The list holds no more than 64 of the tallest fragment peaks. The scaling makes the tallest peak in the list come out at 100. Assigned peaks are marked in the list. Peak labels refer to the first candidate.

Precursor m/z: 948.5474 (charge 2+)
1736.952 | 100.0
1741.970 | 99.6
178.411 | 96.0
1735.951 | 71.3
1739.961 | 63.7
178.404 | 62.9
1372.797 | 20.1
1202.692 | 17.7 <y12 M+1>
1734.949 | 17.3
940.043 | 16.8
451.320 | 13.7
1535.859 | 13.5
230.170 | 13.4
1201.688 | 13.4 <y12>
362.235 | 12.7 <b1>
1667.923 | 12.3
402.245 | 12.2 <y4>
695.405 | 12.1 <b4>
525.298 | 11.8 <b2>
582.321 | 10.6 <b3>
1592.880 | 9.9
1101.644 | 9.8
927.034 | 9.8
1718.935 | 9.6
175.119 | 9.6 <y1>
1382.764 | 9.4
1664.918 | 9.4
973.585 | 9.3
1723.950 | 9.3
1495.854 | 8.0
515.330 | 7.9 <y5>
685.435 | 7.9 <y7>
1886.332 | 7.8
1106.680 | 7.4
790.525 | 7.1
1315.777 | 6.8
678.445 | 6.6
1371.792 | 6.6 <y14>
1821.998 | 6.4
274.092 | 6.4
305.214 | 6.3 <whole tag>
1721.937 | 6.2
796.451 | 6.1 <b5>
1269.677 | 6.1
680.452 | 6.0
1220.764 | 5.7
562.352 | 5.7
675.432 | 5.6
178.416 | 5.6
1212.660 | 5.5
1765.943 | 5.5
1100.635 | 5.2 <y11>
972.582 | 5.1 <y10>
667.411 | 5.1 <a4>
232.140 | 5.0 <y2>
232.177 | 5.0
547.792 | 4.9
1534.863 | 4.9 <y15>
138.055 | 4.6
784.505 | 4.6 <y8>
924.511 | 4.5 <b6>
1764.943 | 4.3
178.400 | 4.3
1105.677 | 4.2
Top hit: [TMTpro]-GYGLTQSTVGIIGLGR (99%)
Modified residues: a TMTpro tag on the N-terminus
Chemical formula: C78[13C]7H143N21[15N]2O25
Theoretical neutral mass: 1895.0801 Da
Cleavages seen: 12 of 15
Species: Homo sapiens
Observed mass: 1895.080 Da
Cleavage: one end was not made by the enzyme
Order not fixed by the main ion series: S7-T8, G10-I11, G13-L14

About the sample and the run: The material is from Homo sapiens. Sample conditions: strain: HCT116; material: cell lysate; extract: soluble fraction after 48-58 °C heat gradient; multiplexed treatments: water control, O-acetyl-ADP-ribose, ADP-ribose, nicotinamide, NAD, AMP (1 mM each). The digestion used trypsin. The instrument in this experiment was Orbitrap Fusion Lumos; ions were fragmented by HCD.